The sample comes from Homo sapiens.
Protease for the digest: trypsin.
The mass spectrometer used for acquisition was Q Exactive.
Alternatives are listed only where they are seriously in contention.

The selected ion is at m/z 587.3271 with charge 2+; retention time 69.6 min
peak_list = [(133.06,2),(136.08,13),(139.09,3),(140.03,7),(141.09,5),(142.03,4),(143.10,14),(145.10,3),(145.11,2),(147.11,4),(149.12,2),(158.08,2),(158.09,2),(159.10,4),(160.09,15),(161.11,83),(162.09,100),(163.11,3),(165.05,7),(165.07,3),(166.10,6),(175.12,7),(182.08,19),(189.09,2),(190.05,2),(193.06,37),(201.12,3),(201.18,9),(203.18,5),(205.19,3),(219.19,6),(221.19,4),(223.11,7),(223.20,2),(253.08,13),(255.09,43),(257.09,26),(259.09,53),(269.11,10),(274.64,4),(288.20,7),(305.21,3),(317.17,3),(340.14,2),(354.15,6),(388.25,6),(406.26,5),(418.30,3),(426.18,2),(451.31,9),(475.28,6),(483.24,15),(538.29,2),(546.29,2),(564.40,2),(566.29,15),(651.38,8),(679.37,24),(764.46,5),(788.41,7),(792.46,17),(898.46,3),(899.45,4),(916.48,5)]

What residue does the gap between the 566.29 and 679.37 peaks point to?
That is a gap of 113.08, so it matches leucine or isoleucine (L/I) (residue mass 113.08).

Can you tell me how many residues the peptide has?
7 residues in total.

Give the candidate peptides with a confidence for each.
(+304.21)-TC(+57.02)LLISY (confidence 98%)

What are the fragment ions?
- 679.37: b3
- 182.08: y1
- 792.46: b4
- 566.29: b2
- 136.08: immonium Y
- 269.11: y2
- 651.38: a3
- 406.26: b1
- 764.46: a4
- 305.21: intact tag
- 538.29: a2

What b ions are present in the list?
b1, b2, b3 and b4.

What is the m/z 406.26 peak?
m/z 406.26 is b1: the first residue (T), charge 1+.

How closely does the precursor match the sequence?
The m/z calculates to 587.3282, so the error is -1.8 ppm.